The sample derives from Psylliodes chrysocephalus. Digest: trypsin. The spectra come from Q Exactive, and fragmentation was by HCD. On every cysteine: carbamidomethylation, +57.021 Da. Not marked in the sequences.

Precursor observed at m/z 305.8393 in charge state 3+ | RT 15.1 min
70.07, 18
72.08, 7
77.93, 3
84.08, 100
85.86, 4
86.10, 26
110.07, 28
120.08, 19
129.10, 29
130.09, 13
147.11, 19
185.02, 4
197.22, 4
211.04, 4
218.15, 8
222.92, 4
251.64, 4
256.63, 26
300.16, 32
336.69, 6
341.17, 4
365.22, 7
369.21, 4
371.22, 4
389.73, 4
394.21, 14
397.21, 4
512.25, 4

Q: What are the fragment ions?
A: 147.11 = y1, 218.15 = y2, 365.22 = y3, 251.64 = y4 2+, 336.69 = y6 2+, 394.21 = y7 2+, 129.10 = y1-H2O, 130.09 = y1-NH3, 397.21 = b4-NH3, 341.17 = b6-NH3 2+, 300.16 = parent-NH3 3+, 84.08 = imm K-NH3, 86.10 = imm L/I, 110.07 = imm H, 120.08 = imm F

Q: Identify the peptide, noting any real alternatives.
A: KDGIHFAK (confidence 99%)

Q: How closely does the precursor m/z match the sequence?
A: The m/z calculates to 305.8397, so the error is -1.4 ppm.